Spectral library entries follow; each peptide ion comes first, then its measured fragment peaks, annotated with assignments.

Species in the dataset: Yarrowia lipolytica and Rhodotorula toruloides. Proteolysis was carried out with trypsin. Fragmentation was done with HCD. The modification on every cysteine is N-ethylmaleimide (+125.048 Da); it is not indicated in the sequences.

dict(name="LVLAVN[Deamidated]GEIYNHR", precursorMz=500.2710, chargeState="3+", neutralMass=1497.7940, MZ=[120.080, 131.118, 136.076, 143.117, 157.096, 157.133, 171.113, 175.119, 178.316, 185.092, 185.128, 185.165, 213.160, 225.123, 238.119, 242.150, 245.077, 256.129, 284.197, 302.098, 312.178, 313.187, 316.114, 326.245, 345.224, 384.260, 385.174, 387.205, 393.703, 401.166, 403.146, 412.255, 416.210, 426.221, 434.256, 443.262, 444.720, 474.267, 481.838, 482.190, 482.282, 491.288, 502.234, 551.768, 587.281, 587.355, 589.284, 618.357, 634.822, 643.828, 686.419, 693.363, 702.368, 757.456, 780.433, 786.398, 831.414, 868.487, 885.512, 888.430, 889.414, 1003.456, 1102.524, 1173.552], rel_int=[4, 13, 3, 6, 3, 9, 3, 6, 3, 8, 13, 57, 24, 12, 5, 41, 3, 4, 5, 3, 7, 18, 5, 3, 5, 3, 4, 3, 19, 5, 7, 5, 3, 6, 8, 3, 9, 13, 7, 5, 5, 4, 14, 26, 19, 21, 14, 6, 4, 52, 25, 7, 12, 100, 3, 12, 5, 8, 4, 16, 3, 32, 14, 4], label=["", "", "imm(Y)", "AV-28 internal", "", "LA-28 internal", "AV internal", "y1", "", "", "LA internal", "a2", "b2", "", "", "", "", "", "VLA internal", "N[Deamidated]GE internal", "y2", "", "", "b3", "", "", "", "", "", "VN[Deamidated]GE internal", "", "", "y6^2", "y3", "", "", "y7^2", "", "", "", "", "", "y8^2", "y9^2", "y10^2", "", "y4", "", "y11-18^2", "y11^2", "", "y12^2", "y5", "", "", "", "y6", "", "", "y7", "", "y8", "y9", ""])
Confidence: 99%

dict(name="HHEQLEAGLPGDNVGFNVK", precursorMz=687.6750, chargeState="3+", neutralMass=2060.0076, MZ=[110.071, 116.278, 129.101, 147.111, 178.315, 215.137, 219.112, 267.114, 270.108, 275.124, 295.109, 309.161, 323.158, 360.222, 367.127, 373.683, 384.150, 387.679, 423.197, 451.708, 483.218, 507.290, 508.252, 514.760, 515.254, 523.766, 531.283, 532.223, 537.286, 564.313, 566.761, 591.299, 645.309, 652.318, 653.313, 670.277, 678.826, 679.312, 765.393, 774.352, 777.424, 784.327, 801.346, 845.394, 864.459, 865.464, 874.411, 883.391, 884.390, 892.450, 900.417, 902.409, 949.471, 965.506, 966.514, 987.499, 997.482, 1015.493, 1028.512, 1029.487, 1041.480, 1046.524, 1079.596, 1132.521], rel_int=[3, 3, 3, 4, 7, 3, 3, 6, 4, 5, 7, 3, 5, 5, 3, 4, 6, 11, 13, 37, 6, 3, 5, 3, 4, 96, 3, 8, 5, 15, 17, 3, 8, 3, 4, 2, 3, 6, 8, 10, 6, 3, 3, 5, 3, 4, 5, 3, 4, 6, 4, 69, 19, 5, 7, 12, 4, 47, 4, 3, 3, 100, 3, 3], label=["imm(H)", "", "y1-18", "y1", "", "", "", "", "PGD internal", "b2", "", "", "b5^2", "y3", "", "", "PGDN internal", "b6^2", "b7^2", "b8^2", "PGDNV internal", "y4", "b9^2", "y10-18^2", "y10-17^2", "y10^2", "", "b4", "", "y5", "", "", "b5", "", "", "", "", "", "y15^2", "b6", "y7", "", "", "b7", "", "", "a8", "", "", "y8", "", "b8", "y9", "", "", "a9", "b9-18", "b9", "y10-18", "", "", "y10", "", ""])
Confidence: 99%

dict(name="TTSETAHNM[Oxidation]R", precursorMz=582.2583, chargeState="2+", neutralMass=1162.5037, MZ=[113.686, 124.227, 130.086, 134.523, 153.615, 175.107, 178.321, 181.164, 203.103, 221.926, 372.201, 373.176, 384.456, 436.198, 449.210, 481.213, 503.936, 509.259, 521.868, 531.739, 550.262, 573.257, 644.296, 681.351, 745.347, 810.400, 897.421, 961.421], rel_int=[7, 7, 15, 7, 8, 26, 37, 9, 32, 12, 14, 15, 10, 14, 26, 53, 11, 21, 51, 29, 100, 55, 25, 22, 32, 13, 54, 53], label=["", "", "", "", "", "a2", "", "", "b2", "", "y3-64", "y6^2", "", "y3", "", "y8^2", "", "y4-64", "", "y9^2", "precursor-64^2", "y4", "y5", "", "y6", "", "y8-64", "y8"])
Confidence: 98%

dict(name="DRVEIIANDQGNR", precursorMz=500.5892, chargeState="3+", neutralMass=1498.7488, MZ=[169.060, 175.118, 178.316, 185.128, 186.086, 230.076, 255.108, 272.134, 284.087, 289.160, 293.169, 295.138, 301.113, 343.208, 343.645, 346.182, 349.712, 352.158, 363.710, 370.219, 370.651, 371.203, 379.165, 385.219, 387.679, 399.228, 435.705, 456.238, 457.215, 472.250, 474.241, 483.219, 494.913, 513.763, 571.263, 572.238, 585.334, 589.267, 595.320, 599.251, 613.329, 668.278, 669.257, 671.341, 684.365, 685.307, 686.283, 698.417, 703.309, 714.279, 726.412, 739.310, 740.293, 756.334, 757.321, 769.455, 772.463, 774.347, 785.313, 797.449, 870.406, 887.426, 911.491, 1026.519], rel_int=[1, 4, 1, 1, 4, 3, 4, 5, 2, 2, 2, 1, 4, 2, 2, 24, 3, 2, 3, 2, 1, 3, 1, 6, 3, 2, 2, 3, 8, 22, 24, 2, 3, 2, 2, 2, 7, 23, 1, 3, 100, 2, 3, 2, 4, 2, 11, 8, 40, 4, 53, 2, 3, 3, 23, 3, 1, 38, 4, 22, 2, 3, 5, 3], label=["", "y1", "", "IA internal", "AN internal", "ND internal", "b2-17", "b2", "", "y2", "", "y5^2", "AND internal", "a3", "y6-17^2", "y3", "", "y6^2", "b6^2", "", "", "b3", "y7-17^2", "RVE internal", "y7^2", "b7^2", "y8-17^2", "", "y4-17", "", "y4", "b4-17", "precursor-17^3", "b9^2", "", "y5-17", "a5", "y5", "b5-18", "", "b5", "", "", "", "", "", "y6-17", "a6", "y6", "", "b6", "", "", "y7-18", "y7-17", "a7", "", "y7", "", "b7", "y8-17", "y8", "b8", "b9"])
Confidence: 99%